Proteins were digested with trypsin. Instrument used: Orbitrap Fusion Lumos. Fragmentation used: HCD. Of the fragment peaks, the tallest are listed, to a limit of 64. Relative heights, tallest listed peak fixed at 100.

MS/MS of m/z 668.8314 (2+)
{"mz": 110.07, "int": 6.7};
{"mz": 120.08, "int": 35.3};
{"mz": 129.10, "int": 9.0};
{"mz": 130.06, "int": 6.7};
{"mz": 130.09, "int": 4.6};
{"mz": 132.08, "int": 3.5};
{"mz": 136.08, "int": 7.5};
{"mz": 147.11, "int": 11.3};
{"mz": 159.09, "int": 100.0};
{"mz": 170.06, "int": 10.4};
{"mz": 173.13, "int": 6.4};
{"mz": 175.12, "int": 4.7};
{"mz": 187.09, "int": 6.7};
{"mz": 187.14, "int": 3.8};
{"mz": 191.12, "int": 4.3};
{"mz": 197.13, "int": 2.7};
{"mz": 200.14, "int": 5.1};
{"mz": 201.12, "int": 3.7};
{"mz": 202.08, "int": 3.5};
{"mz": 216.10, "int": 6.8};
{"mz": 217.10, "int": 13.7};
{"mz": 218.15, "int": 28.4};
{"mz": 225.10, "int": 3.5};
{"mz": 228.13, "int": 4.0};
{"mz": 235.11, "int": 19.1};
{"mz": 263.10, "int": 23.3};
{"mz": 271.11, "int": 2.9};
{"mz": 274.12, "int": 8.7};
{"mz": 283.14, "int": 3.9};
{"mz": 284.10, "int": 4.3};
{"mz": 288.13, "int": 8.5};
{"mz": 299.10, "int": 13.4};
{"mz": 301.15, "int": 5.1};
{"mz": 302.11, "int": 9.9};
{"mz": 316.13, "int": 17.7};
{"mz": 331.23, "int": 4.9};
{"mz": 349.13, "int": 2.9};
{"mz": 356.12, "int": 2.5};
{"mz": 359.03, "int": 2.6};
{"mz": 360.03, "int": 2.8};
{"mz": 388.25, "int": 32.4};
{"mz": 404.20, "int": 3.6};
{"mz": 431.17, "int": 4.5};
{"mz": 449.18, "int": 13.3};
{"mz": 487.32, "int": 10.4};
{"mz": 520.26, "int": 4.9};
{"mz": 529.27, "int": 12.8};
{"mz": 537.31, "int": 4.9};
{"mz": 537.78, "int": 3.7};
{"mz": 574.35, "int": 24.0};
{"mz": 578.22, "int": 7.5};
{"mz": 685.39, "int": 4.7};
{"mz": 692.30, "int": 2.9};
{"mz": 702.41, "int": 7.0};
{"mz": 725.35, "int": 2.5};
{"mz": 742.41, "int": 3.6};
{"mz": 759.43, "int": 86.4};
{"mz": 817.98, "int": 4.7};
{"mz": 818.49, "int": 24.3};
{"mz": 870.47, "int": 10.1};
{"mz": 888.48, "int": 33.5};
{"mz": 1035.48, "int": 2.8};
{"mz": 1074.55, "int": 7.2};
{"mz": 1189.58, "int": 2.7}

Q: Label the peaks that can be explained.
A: 147.11 -> y1 +K; 218.15 -> y2 +A; 331.23 -> y3 +I; 388.25 -> y4 +G; 487.32 -> y5 +V; 574.35 -> y6 +S; 702.41 -> y7 +Q; 759.43 -> y8 +G; 888.48 -> y9 +E; 1074.55 -> y10 +W; 537.78 -> y10^2+; 1189.58 -> y11 +D; 263.10 -> b2 +FD; 449.18 -> b3 +W; 578.22 -> b4 +E; 129.10 -> y1-H2O; 130.09 -> y1-NH3; 200.14 -> y2-H2O; 201.12 -> y2-NH3; 685.39 -> y7-NH3; 742.41 -> y8-NH3; 870.47 -> y9-H2O; 529.27 -> y10-NH3^2+; 431.17 -> b3-H2O; 235.11 -> a2; 274.12 -> internal DW-CO; 288.13 -> internal WE-CO; 302.11 -> internal DW; 316.13 -> internal WE; 120.08 -> Imm-F; 159.09 -> Imm-W

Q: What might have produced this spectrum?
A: FDWEGQSVGIAK (firm, 99%)

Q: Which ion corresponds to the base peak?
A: m/z 159.09 is assigned as Imm-W, that is, the immonium ion of tryptophan.

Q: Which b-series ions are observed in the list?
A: b2, b3 and b4.